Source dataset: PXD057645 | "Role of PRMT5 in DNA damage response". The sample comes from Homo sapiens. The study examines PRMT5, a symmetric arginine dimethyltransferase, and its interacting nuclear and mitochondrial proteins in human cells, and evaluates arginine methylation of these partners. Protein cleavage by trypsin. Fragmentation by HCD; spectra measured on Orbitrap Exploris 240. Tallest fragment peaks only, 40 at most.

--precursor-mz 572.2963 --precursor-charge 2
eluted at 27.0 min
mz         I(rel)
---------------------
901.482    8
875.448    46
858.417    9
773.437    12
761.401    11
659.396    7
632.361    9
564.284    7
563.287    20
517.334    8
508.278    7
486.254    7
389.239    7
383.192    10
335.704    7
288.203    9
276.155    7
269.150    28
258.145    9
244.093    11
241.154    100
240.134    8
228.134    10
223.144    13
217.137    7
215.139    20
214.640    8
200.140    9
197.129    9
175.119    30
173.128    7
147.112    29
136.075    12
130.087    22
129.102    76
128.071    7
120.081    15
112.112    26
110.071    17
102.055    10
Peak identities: 147.112 y1 +K; 276.155 y2 +E; 389.239 y3 +L; 517.334 y4 +K; 632.361 y5 +D; 761.401 y6 +E; 875.448 y7 +N; 269.150 b2 +(+26.02)-EL; 383.192 b3 +N; 129.102 y1-H2O; 130.087 y1-NH3; 258.145 y2-H2O; 858.417 y7-NH3; 486.254 y8-NH3^2; 128.071 a1; 241.154 a2; 563.287 prec-H2O^2; 200.140 internal LN-CO; 228.134 internal LN; 244.093 internal NE; 102.055 immonium E
Putative IDs:
#1 (+26.02)-ELNEDKLEK | high
PTMs: an acetaldehyde adduct on the N-terminus; Mass error: -3.4 ppm; Explained intensity: 66%; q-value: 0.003; Protein match: Nucleolar protein 56 (NOP56, O00567); Residues: 222-230; Species: Homo sapiens; Measured neutral mass: 1142.578 Da; Order not fixed by the main ion series: E1-L2